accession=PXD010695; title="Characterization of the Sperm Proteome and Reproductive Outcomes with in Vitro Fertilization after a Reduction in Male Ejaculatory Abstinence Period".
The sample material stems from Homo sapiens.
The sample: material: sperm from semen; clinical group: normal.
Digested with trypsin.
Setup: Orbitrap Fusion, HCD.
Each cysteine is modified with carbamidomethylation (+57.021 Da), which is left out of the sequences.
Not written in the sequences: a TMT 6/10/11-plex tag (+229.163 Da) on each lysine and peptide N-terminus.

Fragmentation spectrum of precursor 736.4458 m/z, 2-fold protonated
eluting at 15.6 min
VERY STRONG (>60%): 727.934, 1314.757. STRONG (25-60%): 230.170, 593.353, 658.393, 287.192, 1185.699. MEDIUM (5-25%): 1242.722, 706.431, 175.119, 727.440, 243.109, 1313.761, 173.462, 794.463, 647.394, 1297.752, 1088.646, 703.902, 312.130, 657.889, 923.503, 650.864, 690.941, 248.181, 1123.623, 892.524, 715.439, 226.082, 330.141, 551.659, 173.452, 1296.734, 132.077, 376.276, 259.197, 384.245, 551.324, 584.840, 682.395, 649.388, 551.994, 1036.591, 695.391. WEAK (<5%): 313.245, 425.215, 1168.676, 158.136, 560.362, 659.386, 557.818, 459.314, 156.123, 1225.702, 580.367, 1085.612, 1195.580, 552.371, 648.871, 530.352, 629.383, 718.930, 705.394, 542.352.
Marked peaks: y1 175.12; y5 892.52; y7 1088.65; y8 1185.70; y8^2 593.35; b1 287.19; b2 384.25; b4 580.37; b8^2 649.39; y8-NH3 1168.68; y8-NH3^2 584.84; a1 259.20; a4 552.37; precursor-H2O^2 727.44; precursor-NH3^2 727.93; tag ion 230.17
Best hit: GPPVSCIKR
ID confidence: 98%
Modifications: only the fixed ones | Chemical formula: C59[13C]8H116N16[15N]2O16S | Explained intensity: 41% | Cleavages seen: 4 of 8 | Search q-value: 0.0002 | Protein match: Lactotransferrin (LTF, P02788) | Observed mass: 1470.877 Da | Residues the ladder does not order: P3-V4, S5-K8